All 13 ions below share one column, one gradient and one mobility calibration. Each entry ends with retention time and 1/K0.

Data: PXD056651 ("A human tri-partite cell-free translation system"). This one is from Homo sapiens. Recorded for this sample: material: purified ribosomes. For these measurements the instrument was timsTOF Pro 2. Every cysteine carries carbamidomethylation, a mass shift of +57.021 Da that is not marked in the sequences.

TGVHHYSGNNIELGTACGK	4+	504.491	26.6	0.805
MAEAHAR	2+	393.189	6.7	0.754
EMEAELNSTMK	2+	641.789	39.9	0.925
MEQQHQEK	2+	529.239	1.1	0.824
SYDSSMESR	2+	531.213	14.8	0.834
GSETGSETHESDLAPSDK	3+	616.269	17.6	0.798
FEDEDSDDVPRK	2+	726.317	19.6	0.974
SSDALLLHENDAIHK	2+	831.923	40.4	1.096
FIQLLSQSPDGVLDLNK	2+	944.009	99.0	1.151
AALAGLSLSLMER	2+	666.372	89.9	0.986
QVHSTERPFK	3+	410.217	10.3	0.742
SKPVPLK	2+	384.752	12.0	0.807
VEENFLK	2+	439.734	39.1	0.795